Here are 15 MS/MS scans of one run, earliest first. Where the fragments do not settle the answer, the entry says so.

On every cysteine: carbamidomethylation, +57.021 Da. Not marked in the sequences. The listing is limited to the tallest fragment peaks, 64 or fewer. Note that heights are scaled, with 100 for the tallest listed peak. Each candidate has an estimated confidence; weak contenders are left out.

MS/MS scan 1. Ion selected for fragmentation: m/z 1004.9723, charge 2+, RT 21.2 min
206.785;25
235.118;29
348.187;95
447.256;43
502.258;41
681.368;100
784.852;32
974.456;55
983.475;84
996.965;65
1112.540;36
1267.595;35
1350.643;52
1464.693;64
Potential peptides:
- TTANRN(+0.98)HTDSAGTPHVSGGK: 0.45
- TTAN(+0.98)RNHTDSAGTPHVSGGK: 0.35
Measured neutral mass: 2007.930 Da
Matched peaks for the first candidate: PH internal at 235.118, y4 at 348.187, y5 at 447.256, y7 at 681.368, y12 at 1112.540, y14 at 1350.643

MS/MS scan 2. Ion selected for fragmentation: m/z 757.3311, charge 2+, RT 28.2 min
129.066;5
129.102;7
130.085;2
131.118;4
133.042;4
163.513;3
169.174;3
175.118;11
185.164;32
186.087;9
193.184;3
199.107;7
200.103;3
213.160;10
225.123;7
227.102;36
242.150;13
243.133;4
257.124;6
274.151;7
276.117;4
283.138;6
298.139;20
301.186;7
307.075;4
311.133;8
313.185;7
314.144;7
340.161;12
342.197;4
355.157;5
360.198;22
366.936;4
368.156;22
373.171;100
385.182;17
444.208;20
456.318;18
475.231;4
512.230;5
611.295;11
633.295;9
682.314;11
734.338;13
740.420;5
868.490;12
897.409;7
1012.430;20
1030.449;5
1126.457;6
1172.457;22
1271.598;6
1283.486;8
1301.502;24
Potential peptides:
- VIECS(+27.99)YTSADGQR: 0.90
Precursor error: -2.5 ppm
Cleavages seen: 9 of 12
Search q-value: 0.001
Measured neutral mass: 1512.648 Da
Matched peaks: C(cam) immonium at 133.042, y1 at 175.118, a2 at 185.164, b2 at 213.160, b3 at 342.197, y3 at 360.198, y4 at 475.231, y6 at 633.295, y7 at 734.338, y8 at 897.409, y9 at 1012.430, y10 at 1172.457, y11-H2O at 1283.486, y11 at 1301.502

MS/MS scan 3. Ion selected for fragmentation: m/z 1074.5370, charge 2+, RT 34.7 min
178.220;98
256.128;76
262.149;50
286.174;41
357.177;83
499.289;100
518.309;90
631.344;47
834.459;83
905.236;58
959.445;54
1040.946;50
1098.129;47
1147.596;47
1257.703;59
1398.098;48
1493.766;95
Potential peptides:
- TPGTPGTPSYPRTPHTPGTPK selected as M+1: 0.55
Measured neutral mass: 2147.059 Da (M+1 peak)
Matched peaks: b3 at 256.128, b4 at 357.177, y5 at 499.289, y8 at 834.459, b10 at 959.445

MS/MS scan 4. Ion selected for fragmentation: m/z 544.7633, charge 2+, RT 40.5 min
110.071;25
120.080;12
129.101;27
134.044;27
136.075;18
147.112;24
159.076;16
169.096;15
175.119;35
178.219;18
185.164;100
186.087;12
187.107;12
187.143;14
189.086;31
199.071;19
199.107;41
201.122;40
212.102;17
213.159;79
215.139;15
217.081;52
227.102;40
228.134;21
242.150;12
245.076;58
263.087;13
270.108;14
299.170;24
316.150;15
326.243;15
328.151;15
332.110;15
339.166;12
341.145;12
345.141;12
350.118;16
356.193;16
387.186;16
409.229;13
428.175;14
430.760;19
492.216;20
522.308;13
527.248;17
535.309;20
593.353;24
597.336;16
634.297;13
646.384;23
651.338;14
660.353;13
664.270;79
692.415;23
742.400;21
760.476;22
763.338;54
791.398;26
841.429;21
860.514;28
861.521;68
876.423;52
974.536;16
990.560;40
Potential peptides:
- LNAGLQAASED: 0.90
Precursor error: -2.3 ppm
Cleavages seen: 7 of 10
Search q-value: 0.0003
Measured neutral mass: 1087.512 Da
Matched peaks: y1 at 134.044, b2 at 228.134, y2-H2O at 245.076, y2 at 263.087, b3 at 299.170, y3-H2O at 332.110, b4-NH3 at 339.166, y3 at 350.118, b4 at 356.193, b6 at 597.336, b7-NH3 at 651.338

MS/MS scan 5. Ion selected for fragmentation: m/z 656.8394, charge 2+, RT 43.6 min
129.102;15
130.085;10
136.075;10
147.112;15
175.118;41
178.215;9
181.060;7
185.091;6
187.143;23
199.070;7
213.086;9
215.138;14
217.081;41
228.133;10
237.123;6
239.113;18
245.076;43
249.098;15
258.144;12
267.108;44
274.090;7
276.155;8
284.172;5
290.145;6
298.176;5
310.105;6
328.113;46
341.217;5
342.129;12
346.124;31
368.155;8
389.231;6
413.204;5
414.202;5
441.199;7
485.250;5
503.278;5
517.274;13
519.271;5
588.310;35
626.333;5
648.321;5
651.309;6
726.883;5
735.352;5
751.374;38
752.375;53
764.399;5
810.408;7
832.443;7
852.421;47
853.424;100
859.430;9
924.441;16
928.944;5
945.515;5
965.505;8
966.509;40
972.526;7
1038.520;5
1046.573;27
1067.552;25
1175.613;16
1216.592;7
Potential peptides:
- HETLTS(+27.99)LNLEK: 0.60
- HETLT(+27.99)SLNLEK: 0.25
Measured neutral mass: 1311.664 Da
Matched peaks for the first candidate: y1-H2O at 129.102, y1-NH3 at 130.085, y1 at 147.112, a2 at 239.113, b2-H2O at 249.098, y2-H2O at 258.144, b2 at 267.108, y2 at 276.155, LNL internal at 341.217, b3 at 368.155, y4 at 503.278, b9 2+ at 519.271, y10 2+ at 588.310, p-NH3 2+ at 648.321, b7 at 810.408, y7 at 832.443, b8 at 924.441, y8 at 945.515, y9 at 1046.573, y10 at 1175.613

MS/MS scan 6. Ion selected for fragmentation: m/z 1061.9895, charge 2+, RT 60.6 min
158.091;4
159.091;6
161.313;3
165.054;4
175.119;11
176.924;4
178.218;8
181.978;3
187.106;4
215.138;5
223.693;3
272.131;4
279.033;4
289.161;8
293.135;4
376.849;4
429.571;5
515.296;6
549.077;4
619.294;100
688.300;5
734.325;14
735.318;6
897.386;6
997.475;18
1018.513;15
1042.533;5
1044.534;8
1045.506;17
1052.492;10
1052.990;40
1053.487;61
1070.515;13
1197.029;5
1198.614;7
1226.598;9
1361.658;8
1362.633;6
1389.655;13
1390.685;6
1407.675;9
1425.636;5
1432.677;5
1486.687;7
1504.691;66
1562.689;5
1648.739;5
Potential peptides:
- ELGLREENEGVYN(+0.98)GSWGGR: 0.90
Precursor error: -3.3 ppm
Cleavages seen: 8 of 18
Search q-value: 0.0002
Measured neutral mass: 2121.964 Da
Matched peaks: y1-NH3 at 158.091, W immonium at 159.091, y1 at 175.119, a2 at 215.138, y3-NH3 at 272.131, y3 at 289.161, y6 at 619.294, y7 at 734.325, y8 at 897.386, y18 2+ at 997.475, b9-H2O at 1052.492, p-H2O 2+ at 1052.990, y10 at 1053.487, b9 at 1070.515, b11 at 1226.598, b12 at 1389.655, b13-H2O at 1486.687, b13 at 1504.691, b15 at 1648.739

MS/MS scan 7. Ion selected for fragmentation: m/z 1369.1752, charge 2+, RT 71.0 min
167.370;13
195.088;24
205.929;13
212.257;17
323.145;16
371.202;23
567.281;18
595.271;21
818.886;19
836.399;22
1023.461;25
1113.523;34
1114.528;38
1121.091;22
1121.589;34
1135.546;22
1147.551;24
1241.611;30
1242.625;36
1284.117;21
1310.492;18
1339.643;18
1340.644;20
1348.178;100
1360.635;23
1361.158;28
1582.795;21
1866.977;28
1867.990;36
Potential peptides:
- GHQAAEIEWLGFR(+0.98)KPSQADMLHSK: 0.75
- GHQAAEIEWLGFRKPSQ(+0.98)ADMLHSK: 0.15
Measured neutral mass: 2736.336 Da
Matched peaks for the first candidate: b2 at 195.088, b3 at 323.145, y3 at 371.202, b8 at 836.399, y10 at 1113.523, y10 iso1 at 1114.528, b10 at 1135.546, y11 at 1241.611, b12 at 1339.643, y23 2+ at 1340.644, p-NH3 2+ at 1360.635

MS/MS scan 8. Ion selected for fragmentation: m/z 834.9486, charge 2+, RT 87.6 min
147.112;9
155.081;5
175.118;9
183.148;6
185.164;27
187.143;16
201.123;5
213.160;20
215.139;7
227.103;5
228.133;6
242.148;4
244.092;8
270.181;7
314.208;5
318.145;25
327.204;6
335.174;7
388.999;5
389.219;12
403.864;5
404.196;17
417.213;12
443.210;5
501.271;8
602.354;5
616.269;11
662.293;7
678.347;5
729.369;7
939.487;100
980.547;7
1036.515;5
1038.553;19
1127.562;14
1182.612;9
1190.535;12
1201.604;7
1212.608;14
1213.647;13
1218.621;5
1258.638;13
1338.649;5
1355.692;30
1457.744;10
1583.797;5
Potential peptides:
- LVTPGYVPTEQD(-18.01)VLR: 0.60
- LVTPGYVPT(-18.01)EQDVLR: 0.20
- LVTPGYVPTE(-18.01)QDVLR: 0.05
Measured neutral mass: 1667.883 Da
Matched peaks for the first candidate: PG internal at 155.081, y1 at 175.118, a2 at 185.164, VT internal at 201.123, b2 at 213.160, b3 at 314.208, PGY internal at 318.145, PGYV internal at 417.213, y12 2+ at 678.347, y8 at 939.487, y9 at 1038.553, y10 at 1201.604, y11 at 1258.638, y12-NH3 at 1338.649, y12 at 1355.692

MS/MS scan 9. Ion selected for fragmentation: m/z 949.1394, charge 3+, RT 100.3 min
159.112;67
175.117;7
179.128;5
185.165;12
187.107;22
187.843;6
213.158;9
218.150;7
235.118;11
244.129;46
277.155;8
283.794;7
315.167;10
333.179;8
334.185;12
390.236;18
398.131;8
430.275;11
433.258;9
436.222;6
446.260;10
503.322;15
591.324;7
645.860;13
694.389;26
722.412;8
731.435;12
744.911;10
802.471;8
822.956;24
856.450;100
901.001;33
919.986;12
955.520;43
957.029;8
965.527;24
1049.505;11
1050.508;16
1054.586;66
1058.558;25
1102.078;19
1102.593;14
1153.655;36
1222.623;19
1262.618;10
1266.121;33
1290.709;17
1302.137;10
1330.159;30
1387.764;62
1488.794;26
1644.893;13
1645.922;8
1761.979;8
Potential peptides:
- SVGASD(-18.01)GSSWEGVGVTPHVVVPAEEALAR: 0.65
- SVGASDGS(-18.01)SWEGVGVTPHVVVPAEEALAR: 0.15
Measured neutral mass: 2844.396 Da
Matched peaks for the first candidate: a2 at 159.112, y1 at 175.117, b2 at 187.107, PH internal at 235.118, b3 at 244.129, b4 at 315.167, PHV internal at 334.185, y4 at 430.275, PHVV internal at 433.258, y12 2+ at 645.860, y13 2+ at 694.389, y14 2+ at 744.911, y16 2+ at 822.956, y8 at 856.450, y18 2+ at 901.001, y9 at 955.520, y19 2+ at 965.527, y10 at 1054.586, y20 2+ at 1058.558, y21 2+ at 1102.078, y11 at 1153.655, y24 2+ at 1222.623, y25 2+ at 1266.121, y12 at 1290.709, y27 2+ at 1330.159, y13 at 1387.764, y16 at 1644.893

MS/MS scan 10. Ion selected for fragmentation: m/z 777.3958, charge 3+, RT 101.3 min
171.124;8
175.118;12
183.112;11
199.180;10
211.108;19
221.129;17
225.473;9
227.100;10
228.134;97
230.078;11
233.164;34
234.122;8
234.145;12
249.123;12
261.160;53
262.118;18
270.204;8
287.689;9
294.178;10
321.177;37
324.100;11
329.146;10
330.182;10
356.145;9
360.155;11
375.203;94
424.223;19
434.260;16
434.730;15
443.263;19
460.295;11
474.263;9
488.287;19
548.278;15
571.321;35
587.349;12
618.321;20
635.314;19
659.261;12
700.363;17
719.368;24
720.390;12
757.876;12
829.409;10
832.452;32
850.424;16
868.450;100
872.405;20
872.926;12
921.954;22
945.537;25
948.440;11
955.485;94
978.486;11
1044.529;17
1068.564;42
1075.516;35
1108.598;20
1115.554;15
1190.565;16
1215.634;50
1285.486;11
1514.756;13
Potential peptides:
- INFLVNN(+0.98)GGGQFLSPAEHISSK: 0.85
- INFLVN(+0.98)NGGGQFLSPAEHISSK: 0.10
Precursor error: -2.0 ppm
Cleavages seen: 14 of 21
Measured neutral mass: 2329.166 Da
Matched peaks for the first candidate: b2-NH3 at 211.108, b2 at 228.134, NN(+0.98) internal at 230.078, FL-CO internal at 233.164, NF-CO internal at 234.122, y2 at 234.145, FL internal at 261.160, NF internal at 262.118, y3 at 321.177, VNN(+0.98) internal at 329.146, b3 at 375.203, y4 at 434.260, y8 2+ at 434.730, a4 at 460.295, b4 at 488.287, y5 at 571.321, b5 at 587.349, PAEHIS internal at 635.314, y6 at 700.363, y15 2+ at 757.876, y8 at 868.450, y18 2+ at 921.954, y9 at 955.485, y19 2+ at 978.486, y10 at 1068.564, b11 at 1115.554, y11 at 1215.634, y15 at 1514.756

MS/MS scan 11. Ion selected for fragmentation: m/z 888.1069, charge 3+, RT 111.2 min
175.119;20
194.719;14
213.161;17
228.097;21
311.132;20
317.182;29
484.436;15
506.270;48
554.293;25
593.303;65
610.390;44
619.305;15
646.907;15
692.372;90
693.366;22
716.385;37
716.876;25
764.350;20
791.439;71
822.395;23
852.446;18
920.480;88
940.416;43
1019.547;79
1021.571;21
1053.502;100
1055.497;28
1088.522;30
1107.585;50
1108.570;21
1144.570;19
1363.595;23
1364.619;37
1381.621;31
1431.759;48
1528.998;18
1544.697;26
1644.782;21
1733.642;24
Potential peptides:
- TD(-18.01)GSFVVHDIPSGSYVVEVVSPAYR: 0.35
- TDGSFVVHD(-18.01)IPSGSYVVEVVSPAYR: 0.30
- T(-18.01)DGSFVVHDIPSGSYVVEVVSPAYR: 0.15
- TDGS(-18.01)FVVHDIPSGSYVVEVVSPAYR: 0.10
Measured neutral mass: 2661.299 Da
Matched peaks for the first candidate: y1 at 175.119, a3 at 228.097, y4 at 506.270, y5 at 593.303, y6 at 692.372, y7 at 791.439, b16 2+ at 822.395, y8 at 920.480, b9 at 940.416, y9 at 1019.547, b10 at 1053.502, b14 at 1381.621, b15 at 1544.697

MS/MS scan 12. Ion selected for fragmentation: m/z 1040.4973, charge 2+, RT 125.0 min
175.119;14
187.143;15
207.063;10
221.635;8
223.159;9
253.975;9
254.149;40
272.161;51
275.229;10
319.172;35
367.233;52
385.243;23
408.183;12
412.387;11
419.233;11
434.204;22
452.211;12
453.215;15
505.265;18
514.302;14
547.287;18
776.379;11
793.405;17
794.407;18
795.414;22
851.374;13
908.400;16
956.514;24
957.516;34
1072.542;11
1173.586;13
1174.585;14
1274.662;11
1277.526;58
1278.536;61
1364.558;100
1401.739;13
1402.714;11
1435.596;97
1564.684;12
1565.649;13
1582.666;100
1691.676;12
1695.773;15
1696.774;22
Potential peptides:
- GLTLLFASGD(-18.01)SGAGCWSVSGR: 0.75
- GLTLLFASGDS(-18.01)GAGCWSVSGR: 0.10
Measured neutral mass: 2078.980 Da
Matched peaks for the first candidate: y1 at 175.119, b3-H2O at 254.149, b3 at 272.161, y3 at 319.172, b4-H2O at 367.233, b4 at 385.243, y5 at 505.265, y7 at 851.374, y8 at 908.400, y13 at 1277.526, y13 iso1 at 1278.536, y14 at 1364.558, y15 at 1435.596, y16-NH3 at 1565.649, y16 at 1582.666

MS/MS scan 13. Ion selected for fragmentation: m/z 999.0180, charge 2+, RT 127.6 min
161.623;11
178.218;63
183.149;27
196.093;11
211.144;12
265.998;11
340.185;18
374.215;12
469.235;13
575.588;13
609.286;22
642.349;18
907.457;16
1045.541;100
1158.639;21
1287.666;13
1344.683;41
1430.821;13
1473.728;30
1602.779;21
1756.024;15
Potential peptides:
- IAPLEEGT(+27.99)LPFNLAEAQR: 0.40
Measured neutral mass: 1996.021 Da
Matched peaks: PL-CO internal at 183.149, PL internal at 211.144, PLE internal at 340.185, y3 at 374.215, y9 at 1045.541, y10 at 1158.639, y11 at 1287.666, y12 at 1344.683, y13 at 1473.728, y14 at 1602.779

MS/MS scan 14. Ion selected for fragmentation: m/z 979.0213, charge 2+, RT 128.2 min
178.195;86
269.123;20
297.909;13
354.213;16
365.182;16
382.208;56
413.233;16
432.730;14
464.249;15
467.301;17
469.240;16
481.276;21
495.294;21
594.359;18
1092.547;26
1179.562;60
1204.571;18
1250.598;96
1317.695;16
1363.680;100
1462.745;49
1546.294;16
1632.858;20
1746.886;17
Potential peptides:
- LPNGLVIASLENYSPVS(+27.99)R: 0.20
- LPNGLVIASLENYS(+27.99)PVSR: 0.15
Measured neutral mass: 1956.028 Da
Matched peaks for the first candidate: PNG internal at 269.123, a4 at 354.213, b4-NH3 at 365.182, b4 at 382.208, y4-NH3 at 469.240, PNGLV internal at 481.276, b5 at 495.294, b6 at 594.359, y10 at 1179.562, y11 at 1250.598, y12 at 1363.680, y13 at 1462.745, y15 at 1632.858, y16 at 1746.886

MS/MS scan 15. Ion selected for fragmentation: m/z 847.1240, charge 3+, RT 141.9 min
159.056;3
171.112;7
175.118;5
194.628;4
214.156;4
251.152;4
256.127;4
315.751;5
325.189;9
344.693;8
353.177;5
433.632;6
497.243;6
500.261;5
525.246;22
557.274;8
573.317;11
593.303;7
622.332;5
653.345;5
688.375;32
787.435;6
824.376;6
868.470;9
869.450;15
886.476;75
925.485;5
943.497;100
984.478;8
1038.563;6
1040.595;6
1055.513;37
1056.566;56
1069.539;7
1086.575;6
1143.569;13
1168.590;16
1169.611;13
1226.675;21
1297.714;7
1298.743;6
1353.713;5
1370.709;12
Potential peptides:
- EAGLFGLVNNAGVAGIIGPTPW(+15.99)LTR: 0.60
- EAGLFGLVNNAGVAGIIGPTP(+15.99)WLTR: 0.10
Measured neutral mass: 2538.350 Da
Matched peaks for the first candidate: GL internal at 171.112, y1 at 175.118, GPT internal at 256.127, y5 2+ at 344.693, b4-H2O at 353.177, b6-H2O at 557.274, y4-H2O at 573.317, b7 at 688.375, b8 at 787.435, y7-H2O at 868.470, y7-NH3 at 869.450, y7 at 886.476, y8-H2O at 925.485, y8 at 943.497, y9-H2O at 1038.563, y9 at 1056.566, b11-NH3 at 1069.539, b11 at 1086.575, b12 at 1143.569, y11 at 1226.675, y12 at 1297.714, b15 at 1370.709

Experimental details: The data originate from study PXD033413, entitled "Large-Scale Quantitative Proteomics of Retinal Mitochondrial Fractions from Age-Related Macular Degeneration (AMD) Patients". Sample origin: Homo sapiens. Recorded for this sample: material: retinal pigment epithelium, organelle-enriched fraction; clinical group: early AMD (Minnesota Grading System stage 2). Digestion enzyme: trypsin. Data acquired on Orbitrap Fusion Lumos.